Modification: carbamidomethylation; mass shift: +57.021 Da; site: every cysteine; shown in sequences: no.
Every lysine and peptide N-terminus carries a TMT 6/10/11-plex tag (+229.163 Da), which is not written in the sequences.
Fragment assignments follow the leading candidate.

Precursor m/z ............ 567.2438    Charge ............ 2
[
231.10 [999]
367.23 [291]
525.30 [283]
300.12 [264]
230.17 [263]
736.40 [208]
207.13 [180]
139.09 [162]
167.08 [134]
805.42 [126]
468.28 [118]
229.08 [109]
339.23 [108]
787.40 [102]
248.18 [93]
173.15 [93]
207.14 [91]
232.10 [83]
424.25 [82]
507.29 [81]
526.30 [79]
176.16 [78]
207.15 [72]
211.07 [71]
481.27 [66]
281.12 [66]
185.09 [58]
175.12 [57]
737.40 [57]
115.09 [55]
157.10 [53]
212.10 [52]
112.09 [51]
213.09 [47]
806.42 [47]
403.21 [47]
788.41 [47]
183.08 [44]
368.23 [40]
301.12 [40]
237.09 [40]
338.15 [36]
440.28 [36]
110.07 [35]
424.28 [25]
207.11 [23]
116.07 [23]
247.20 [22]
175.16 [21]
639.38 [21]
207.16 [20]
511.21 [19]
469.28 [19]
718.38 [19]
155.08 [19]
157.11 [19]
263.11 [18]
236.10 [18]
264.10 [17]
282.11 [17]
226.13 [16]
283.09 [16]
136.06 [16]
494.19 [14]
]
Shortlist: no peptide assigned
Neutral mass: 1132.473 Da

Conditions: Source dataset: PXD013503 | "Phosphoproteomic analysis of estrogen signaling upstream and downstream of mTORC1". Source species: Homo sapiens. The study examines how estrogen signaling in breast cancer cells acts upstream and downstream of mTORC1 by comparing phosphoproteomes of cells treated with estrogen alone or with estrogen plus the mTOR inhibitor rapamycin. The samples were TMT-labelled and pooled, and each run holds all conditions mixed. Recorded for this sample: strain: MCF-7; material: cells; mixed conditions: estrogen; estrogen plus rapamycin. Source instrument: Q Exactive. Fragment masses are of low resolution, good to about 0.5 m/z.